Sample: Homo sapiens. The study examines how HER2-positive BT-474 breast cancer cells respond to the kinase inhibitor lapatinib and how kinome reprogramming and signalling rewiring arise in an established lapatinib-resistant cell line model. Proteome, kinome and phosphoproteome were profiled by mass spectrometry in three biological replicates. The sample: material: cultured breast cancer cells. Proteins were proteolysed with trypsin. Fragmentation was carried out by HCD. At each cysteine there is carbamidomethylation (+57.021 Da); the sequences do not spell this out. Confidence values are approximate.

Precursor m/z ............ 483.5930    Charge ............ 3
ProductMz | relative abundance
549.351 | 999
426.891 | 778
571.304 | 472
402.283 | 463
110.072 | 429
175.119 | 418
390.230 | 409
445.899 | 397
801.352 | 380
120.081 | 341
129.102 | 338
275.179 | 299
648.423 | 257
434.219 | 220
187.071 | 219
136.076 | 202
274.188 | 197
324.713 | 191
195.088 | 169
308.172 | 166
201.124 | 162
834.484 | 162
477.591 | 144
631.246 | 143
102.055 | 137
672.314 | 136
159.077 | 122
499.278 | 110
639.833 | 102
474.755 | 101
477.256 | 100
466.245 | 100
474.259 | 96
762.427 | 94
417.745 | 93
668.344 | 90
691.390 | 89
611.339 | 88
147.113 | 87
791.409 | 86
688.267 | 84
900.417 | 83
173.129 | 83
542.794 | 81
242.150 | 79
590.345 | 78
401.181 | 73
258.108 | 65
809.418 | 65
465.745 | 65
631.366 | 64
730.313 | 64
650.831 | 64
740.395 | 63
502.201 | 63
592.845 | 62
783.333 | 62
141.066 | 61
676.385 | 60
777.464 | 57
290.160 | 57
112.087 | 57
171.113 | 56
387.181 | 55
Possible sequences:
* LGHGSYGEVFKVR: 99%
Mods: none; Elemental formula: C66H101N19O18; Theoretical neutral mass: 1447.7572 Da; Precursor mass error: -0.0 ppm; Source protein: Membrane-associated tyrosine- and threonine-specific cdc2-inhibitory kinase (PKMYT1, Q99640); Residues: 116-128; Organism: Homo sapiens; Observed mass: 1447.757 Da; Stretches of unproven order: none
Fragment ions:
y1 +R	175.119
y2 +V	274.188
y3 +K	402.283
y4 +F	549.351
y4++	275.179
y5 +V	648.423
y5++	324.713
y6 +E	777.464
y7 +G	834.484
y7++	417.745
y8++ +Y	499.278
y9++ +S	542.794
y10++ +G	571.304
y11++ +H	639.833
y11+++	426.891
y12++ +G	668.344
y12+++	445.899
b2 +LG	171.113
b3 +H	308.172
b7	672.314
b8 +E	801.352
b8++	401.181
b9 +V	900.417
b3-H2O	290.160
b5-H2O	434.219
prec-H2O+++	477.591
internal GE-CO	159.077
internal GE	187.071
internal GH	195.088
Imm-E	102.055
Imm-H	110.072
Imm-R-NH3	112.087
Imm-F	120.081
Imm-Y	136.076